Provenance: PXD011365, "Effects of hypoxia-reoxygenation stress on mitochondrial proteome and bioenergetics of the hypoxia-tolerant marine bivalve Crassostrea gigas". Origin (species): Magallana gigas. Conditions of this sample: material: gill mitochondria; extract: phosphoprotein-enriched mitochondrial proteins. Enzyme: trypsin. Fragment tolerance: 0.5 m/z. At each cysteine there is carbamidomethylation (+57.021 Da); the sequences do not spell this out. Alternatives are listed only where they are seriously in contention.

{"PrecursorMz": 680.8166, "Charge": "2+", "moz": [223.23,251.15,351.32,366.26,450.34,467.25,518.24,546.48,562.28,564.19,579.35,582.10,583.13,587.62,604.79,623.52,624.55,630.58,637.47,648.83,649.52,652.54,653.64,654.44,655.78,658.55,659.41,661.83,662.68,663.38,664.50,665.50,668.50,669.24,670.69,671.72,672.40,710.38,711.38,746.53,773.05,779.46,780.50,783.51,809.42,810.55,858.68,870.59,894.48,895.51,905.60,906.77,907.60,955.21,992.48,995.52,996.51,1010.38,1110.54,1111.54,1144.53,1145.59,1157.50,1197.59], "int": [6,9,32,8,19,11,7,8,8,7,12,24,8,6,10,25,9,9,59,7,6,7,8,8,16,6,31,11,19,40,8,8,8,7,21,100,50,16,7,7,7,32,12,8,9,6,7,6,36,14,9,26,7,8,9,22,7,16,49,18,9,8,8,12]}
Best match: YSDTDVTEVFGK 99%
PTMs: none | Formula: C60H89N13O23 | Calculated mass: 1359.6194 Da | Error: -0.6 ppm | Bond coverage: 9 of 11 | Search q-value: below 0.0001 | Measured neutral mass: 1359.619 Da | Order not shown by the fragments: V6-T7, G11-K12
Marked peaks:
a2+ 223.23
b2+ 251.15
y3+ 351.32
b3+ 366.26
y4+ 450.34
b4+ 467.25
y5-NH3+ 562.28
b5-H2O+ 564.19
y5+ 579.35
b5+ 582.10
b5+ M+1 583.13
y6-NH3+ or b6-H2O+ 663.38
precursor-H2O++ 671.72
y7+ 779.46
y7+ M+1 780.50
y8+ 894.48
y8+ M+1 895.51
b9-H2O+ 992.48
y9+ 995.52
y9+ M+1 996.51
b9+ 1010.38
y10+ 1110.54
y10+ M+1 1111.54
b10+ 1157.50
y11+ 1197.59